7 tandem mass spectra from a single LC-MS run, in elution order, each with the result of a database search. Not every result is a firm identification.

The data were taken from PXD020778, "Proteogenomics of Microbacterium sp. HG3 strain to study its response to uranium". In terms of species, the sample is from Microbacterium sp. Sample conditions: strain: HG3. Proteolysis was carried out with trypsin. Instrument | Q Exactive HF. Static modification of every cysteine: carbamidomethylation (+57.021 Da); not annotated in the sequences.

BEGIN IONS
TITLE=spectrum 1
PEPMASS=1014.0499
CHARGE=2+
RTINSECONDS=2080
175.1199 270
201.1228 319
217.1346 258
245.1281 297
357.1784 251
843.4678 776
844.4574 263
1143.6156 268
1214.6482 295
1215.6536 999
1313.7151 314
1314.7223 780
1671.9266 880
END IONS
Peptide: EVQPFLVANSVPEKGKER (fairly high, 90%)
Precursor mass error: +0.3 ppm
Order not shown by the fragments: E1-Q3, P4-L6, N9-V11, P12-E17
Fragment ions: 175.1199 -> y1+, 201.1228 -> a2+, 217.1346 -> internal-PF-CO, 245.1281 -> internal-PF, 357.1784 -> b3+, 843.4678 -> y7+, 1143.6156 -> y10+, 1214.6482 -> y11+, 1313.7151 -> y12+

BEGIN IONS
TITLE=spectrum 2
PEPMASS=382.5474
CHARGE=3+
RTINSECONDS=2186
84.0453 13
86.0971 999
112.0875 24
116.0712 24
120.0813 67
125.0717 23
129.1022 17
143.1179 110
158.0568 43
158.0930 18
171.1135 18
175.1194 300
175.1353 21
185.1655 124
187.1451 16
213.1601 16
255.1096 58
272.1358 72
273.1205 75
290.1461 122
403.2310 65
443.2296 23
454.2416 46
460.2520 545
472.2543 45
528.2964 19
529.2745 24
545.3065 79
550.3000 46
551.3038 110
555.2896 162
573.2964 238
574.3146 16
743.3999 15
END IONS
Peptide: DRLSTLGLDR (high, 99%)
Precursor mass error: +0.3 ppm
Order not shown by the fragments: D1-R2, L3-S4
Fragment ions: 86.0971 -> Imm-L/I, 112.0875 -> Imm-R-NH3, 143.1179 -> internal-LG-CO, 158.0930 -> y1-NH3+, 171.1135 -> internal-LG, 175.1194 -> y1+, 255.1096 -> b2-NH3+, 272.1358 -> b2+, 273.1205 -> y2-NH3+, 290.1461 -> y2+, 403.2310 -> y3+, 443.2296 -> y4-NH3+, 454.2416 -> b4-H2O+, 460.2520 -> y4+, 472.2543 -> b4+, 545.3065 -> a5+, 555.2896 -> b5-H2O+, 573.2964 -> b5+, 743.3999 -> b7+

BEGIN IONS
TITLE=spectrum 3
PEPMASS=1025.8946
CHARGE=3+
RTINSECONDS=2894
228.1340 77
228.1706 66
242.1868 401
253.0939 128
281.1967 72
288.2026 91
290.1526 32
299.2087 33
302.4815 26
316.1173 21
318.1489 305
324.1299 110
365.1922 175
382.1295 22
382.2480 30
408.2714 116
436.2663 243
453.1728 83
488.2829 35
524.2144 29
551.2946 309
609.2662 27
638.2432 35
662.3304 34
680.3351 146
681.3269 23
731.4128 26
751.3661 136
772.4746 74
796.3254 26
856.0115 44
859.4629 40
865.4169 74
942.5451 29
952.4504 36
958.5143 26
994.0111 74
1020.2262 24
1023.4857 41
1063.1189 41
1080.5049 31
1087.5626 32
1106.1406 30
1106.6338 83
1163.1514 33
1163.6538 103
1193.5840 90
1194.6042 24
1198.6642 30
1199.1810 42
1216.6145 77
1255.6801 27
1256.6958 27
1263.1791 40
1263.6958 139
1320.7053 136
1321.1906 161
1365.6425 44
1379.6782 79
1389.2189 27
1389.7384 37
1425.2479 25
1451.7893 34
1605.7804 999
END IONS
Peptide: VKAHDEANSAGIGDLVLINETRPLSATKR (fairly high, 90%)
Precursor mass error: +4.8 ppm
Order not shown by the fragments: V1-K2, G13-D14, L15-R22, P23-R29
Fragment ions: 228.1340 -> internal-GIG, 228.1706 -> b2+, 281.1967 -> b3-H2O+, 299.2087 -> b3+, 324.1299 -> internal-AHD, 408.2714 -> a4+, 436.2663 -> b4+, 453.1728 -> internal-AHDE, 551.2946 -> b5+, 662.3304 -> b6-H2O+, 680.3351 -> b6+, 751.3661 -> b7+, 772.4746 -> y7+, 856.0115 -> y15++, 865.4169 -> b8+, 952.4504 -> b9+, 1020.2262 -> p-NH3+++, 1023.4857 -> b10+, 1080.5049 -> b11+, 1106.1406 -> y21++, 1163.1514 -> y22++, 1193.5840 -> b12+, 1198.6642 -> y23++, 1255.6801 -> y11-NH3+, 1263.1791 -> y24++, 1320.7053 -> y25++, 1365.6425 -> b14+, 1389.2189 -> y26++

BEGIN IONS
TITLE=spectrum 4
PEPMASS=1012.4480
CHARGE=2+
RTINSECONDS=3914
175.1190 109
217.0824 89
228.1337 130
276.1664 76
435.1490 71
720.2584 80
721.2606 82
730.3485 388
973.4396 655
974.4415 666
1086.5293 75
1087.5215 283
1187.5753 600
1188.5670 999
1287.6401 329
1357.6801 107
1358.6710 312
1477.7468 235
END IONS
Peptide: TDSSEM[Oxidation]AVTIGADGFSYTR (fairly high, 90%)
Precursor mass error: -1.3 ppm
Order not shown by the fragments: T1-D2, S3-M6, A7-V8, G11-D13, G14-Y17
Fragment ions: 175.1190 -> y1+, 217.0824 -> b2+, 276.1664 -> y2+, 720.2584 -> b7-H2O+, 730.3485 -> y6+, 973.4396 -> y9+, 974.4415 -> y9+ iso1, 1086.5293 -> y10+, 1187.5753 -> y11+, 1357.6801 -> y13+

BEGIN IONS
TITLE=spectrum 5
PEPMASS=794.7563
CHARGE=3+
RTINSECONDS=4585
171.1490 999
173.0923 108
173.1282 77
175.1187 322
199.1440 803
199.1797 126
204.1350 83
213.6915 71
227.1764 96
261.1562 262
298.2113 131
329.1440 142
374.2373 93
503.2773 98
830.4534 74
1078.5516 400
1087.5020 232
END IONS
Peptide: VVVNDLAGTTRDPVDEVVELGGK (fairly high, 90%)
Precursor mass error: +1.4 ppm
Order not shown by the fragments: N4-D15, E16-V18, G22-K23
Fragment ions: 171.1490 -> a2+, 199.1440 -> b2+, 204.1350 -> y2+, 261.1562 -> y3+, 298.2113 -> b3+, 329.1440 -> internal-VND, 374.2373 -> y4+, 503.2773 -> y5+, 830.4534 -> y8+

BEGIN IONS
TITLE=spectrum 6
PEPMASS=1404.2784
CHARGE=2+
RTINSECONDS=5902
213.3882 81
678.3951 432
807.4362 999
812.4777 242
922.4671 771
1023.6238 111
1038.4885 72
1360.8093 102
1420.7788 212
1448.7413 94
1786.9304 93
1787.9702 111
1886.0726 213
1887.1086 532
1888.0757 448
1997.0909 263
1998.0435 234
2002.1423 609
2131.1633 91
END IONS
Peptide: VIFGPAARPLPQLPITVDDEGYLVAR (low, 60%) or other (low, 40%)
Fragment ions: 678.3951 -> y6+, 807.4362 -> y7+, 812.4777 -> b8+, 922.4671 -> y8+, 1360.8093 -> b13+, 1886.0726 -> b18+

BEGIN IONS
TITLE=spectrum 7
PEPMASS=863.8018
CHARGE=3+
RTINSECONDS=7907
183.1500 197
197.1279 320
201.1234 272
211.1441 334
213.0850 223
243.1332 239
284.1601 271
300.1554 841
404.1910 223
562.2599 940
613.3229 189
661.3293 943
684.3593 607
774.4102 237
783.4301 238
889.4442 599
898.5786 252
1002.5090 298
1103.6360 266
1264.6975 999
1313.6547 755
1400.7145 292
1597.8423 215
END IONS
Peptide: DAILEAAVPLPVSPDVLDIVGTGGDR (fairly high, 90%)
Precursor mass error: +5.3 ppm
Order not shown by the fragments: D1-I3, L4-A6, P9-V12, P14-V16, G21-T22, G23-R26
Fragment ions: 183.1500 -> internal-PL-CO, 197.1279 -> internal-VP, 211.1441 -> internal-PL, 243.1332 -> internal-LE, 284.1601 -> internal-PVS, 300.1554 -> b3+, 404.1910 -> y4+, 562.2599 -> y6+, 613.3229 -> b6+, 661.3293 -> y7+, 684.3593 -> b7+, 774.4102 -> y8+, 783.4301 -> b8+, 889.4442 -> y9+, 1002.5090 -> y10+, 1313.6547 -> y13+, 1400.7145 -> y14+